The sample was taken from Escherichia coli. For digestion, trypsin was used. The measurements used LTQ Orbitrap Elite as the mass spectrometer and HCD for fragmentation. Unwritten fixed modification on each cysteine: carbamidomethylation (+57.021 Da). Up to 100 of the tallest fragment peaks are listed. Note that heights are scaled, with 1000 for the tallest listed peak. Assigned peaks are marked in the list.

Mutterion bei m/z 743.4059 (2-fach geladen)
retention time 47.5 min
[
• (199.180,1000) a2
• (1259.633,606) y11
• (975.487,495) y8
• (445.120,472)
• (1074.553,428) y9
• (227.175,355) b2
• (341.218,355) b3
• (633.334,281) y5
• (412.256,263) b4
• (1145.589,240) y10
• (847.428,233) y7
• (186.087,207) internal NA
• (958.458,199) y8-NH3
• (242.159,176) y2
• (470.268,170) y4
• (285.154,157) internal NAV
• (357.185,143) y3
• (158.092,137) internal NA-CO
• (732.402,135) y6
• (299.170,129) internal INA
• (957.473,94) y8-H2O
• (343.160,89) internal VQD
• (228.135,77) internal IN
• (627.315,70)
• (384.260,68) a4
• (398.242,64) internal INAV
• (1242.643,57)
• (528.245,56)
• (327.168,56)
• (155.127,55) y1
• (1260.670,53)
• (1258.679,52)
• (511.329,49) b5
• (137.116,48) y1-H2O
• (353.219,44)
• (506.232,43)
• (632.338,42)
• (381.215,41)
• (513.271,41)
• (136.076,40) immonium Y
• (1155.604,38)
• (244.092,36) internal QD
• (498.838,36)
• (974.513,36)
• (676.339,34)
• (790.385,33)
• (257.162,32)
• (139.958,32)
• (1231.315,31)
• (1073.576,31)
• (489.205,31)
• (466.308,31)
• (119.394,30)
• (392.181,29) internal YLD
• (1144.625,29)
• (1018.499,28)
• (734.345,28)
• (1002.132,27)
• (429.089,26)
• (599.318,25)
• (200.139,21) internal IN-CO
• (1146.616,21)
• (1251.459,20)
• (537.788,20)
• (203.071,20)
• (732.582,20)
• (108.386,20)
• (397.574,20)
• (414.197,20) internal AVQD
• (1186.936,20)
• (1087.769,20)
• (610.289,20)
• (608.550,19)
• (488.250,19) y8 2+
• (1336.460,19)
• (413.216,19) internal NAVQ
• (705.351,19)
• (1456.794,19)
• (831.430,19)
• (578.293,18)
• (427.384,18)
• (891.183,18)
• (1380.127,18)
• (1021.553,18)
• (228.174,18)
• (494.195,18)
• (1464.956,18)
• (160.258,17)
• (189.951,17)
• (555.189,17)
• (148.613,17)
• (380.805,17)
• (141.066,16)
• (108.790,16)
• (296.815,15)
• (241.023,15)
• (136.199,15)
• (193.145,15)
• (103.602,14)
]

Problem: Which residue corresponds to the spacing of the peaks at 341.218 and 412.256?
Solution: The spacing comes out at 71.038. That corresponds to alanine (A), residue mass 71.037.

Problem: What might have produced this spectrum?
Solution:
- LINAVQDVYLDSK[Label:13C(6)15N(2)] (confidence 0.99)

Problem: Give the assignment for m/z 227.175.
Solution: m/z 227.175 is due to b2, that is, the first 2 residues (LI), charge 1+.

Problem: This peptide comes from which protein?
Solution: Fructose-bisphosphate aldolase class 1 (fbaB, P0A991), residues 334 to 346.

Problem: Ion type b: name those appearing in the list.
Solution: b2, b3, b4 and b5.